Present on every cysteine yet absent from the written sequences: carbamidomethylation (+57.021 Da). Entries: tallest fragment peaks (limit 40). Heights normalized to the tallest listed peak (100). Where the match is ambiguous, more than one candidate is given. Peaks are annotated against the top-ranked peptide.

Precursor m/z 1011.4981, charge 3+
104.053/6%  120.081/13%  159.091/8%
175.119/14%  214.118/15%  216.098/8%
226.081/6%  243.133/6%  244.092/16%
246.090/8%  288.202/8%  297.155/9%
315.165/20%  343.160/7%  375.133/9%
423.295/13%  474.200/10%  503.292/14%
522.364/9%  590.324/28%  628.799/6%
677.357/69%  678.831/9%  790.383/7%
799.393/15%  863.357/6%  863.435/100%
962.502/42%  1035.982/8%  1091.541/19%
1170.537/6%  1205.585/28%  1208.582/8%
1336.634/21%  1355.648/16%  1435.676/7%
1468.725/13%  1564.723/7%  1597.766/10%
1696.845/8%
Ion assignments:
  175.119 y1
  288.202 y2
  503.292 y4
  590.324 y5
  677.357 y6
  863.435 y7
  962.502 y8
  1091.541 y9
  1205.585 y10
  1336.634 y11
  1435.676 y12
  1564.723 y13
  214.118 b2
  315.165 b3
  1208.582 b11
  1355.648 b12
  1468.725 b13
  1597.766 b14
  799.393 b14 2+
  1696.845 b15
  1035.982 b18 2+
  297.155 b3-H2O
  790.383 b14-H2O 2+
  216.098 int NT
  226.081 int NE-H2O
  243.133 int EL
  244.092 int NE
  246.090 int MN
  343.160 int NEV
  375.133 int MNE
  474.200 int EVMN
  104.053 imm(M)
  120.081 imm(F)
  159.091 imm(W)
Proposed sequence: VNTLGQELHSEFIEVMNEVWSSSQIR (confidence 99%)
Formula: C132H206N36O44S
Calculated monoisotopic mass: 3031.4709 Da
Error: +0.5 ppm
Share of listed intensity explained: 92%
Residues whose order the peaks leave open: V1-N2, L4-E11, S23-Q24

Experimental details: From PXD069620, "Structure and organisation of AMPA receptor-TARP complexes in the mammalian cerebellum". Organism: Sus scrofa domesticus. Recorded for this sample: material: cerebellar synaptosome AMPA receptor complexes; treatment: GluA4 nanobody (Nb74) pull-down. The proteins underwent trypsin digestion. MS2 spectra: HCD, acquired on Q Exactive Plus.